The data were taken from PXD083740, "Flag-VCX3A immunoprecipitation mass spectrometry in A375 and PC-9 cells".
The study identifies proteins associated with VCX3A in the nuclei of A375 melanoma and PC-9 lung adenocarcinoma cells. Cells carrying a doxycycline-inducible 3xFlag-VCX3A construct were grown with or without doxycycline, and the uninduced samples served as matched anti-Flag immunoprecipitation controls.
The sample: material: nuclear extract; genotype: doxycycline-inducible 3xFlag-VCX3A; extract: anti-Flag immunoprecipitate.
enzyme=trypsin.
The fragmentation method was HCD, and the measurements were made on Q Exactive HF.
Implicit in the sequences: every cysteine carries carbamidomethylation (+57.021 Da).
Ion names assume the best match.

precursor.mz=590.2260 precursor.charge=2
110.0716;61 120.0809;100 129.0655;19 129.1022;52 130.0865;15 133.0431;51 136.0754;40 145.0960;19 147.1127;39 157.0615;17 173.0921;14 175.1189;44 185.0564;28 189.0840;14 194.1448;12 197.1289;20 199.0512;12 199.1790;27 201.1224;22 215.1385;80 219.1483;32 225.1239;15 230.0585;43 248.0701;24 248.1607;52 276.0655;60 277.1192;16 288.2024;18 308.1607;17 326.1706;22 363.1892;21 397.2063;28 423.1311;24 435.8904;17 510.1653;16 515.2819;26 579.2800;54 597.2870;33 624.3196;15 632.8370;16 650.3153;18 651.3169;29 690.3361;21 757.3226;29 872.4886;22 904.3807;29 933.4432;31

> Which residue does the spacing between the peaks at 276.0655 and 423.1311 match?
The distance between the peaks is 147.0656, which fits the residue mass of phenylalanine (F), 147.0684.

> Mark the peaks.
m/z 147.1127: y1 +K
m/z 248.1607: y2 +T
m/z 363.1892: y3 +D
m/z 597.2870: y5 +SF
m/z 757.3226: y6 +C
m/z 904.3807: y7 +F
m/z 276.0655: b2 +CD
m/z 423.1311: b3 +F
m/z 129.1022: y1-H2O
m/z 130.0865: y1-NH3
m/z 579.2800: y5-H2O
m/z 133.0431: a1
m/z 248.0701: a2
m/z 510.1653: DFCS internal
m/z 120.0809: imm. F

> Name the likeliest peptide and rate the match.
CDFCSFDTK
Probability: 0.99

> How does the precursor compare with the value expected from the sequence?
m/z (calc) = 590.2259; error = +0.2 ppm.